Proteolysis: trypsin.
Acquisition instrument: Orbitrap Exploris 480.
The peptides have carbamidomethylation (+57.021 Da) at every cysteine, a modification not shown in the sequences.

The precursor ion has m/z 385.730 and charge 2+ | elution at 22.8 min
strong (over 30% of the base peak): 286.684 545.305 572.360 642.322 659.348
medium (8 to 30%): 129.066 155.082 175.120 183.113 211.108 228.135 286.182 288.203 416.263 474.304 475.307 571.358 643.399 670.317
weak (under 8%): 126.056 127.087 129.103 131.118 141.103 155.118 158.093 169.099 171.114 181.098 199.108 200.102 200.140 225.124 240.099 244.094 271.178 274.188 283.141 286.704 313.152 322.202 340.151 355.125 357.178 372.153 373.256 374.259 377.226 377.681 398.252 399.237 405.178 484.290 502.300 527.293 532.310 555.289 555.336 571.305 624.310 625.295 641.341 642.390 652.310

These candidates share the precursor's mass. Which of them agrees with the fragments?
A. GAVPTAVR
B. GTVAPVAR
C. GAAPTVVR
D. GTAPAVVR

Answer C: GAAPTVVR. Matched b and y ions stand at 5 for A, 1 for B, 9 for C and 4 for D.

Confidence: very high, 99%
Ion assignments: 175.120 is y(1); 274.188 is y(2); 373.256 is y(3); 474.304 is y(4); 571.358 is y(5); 286.182 is y(5)++; 642.390 is y(6); 129.066 is b(2); 200.102 is b(3); 158.093 is y(1)-NH3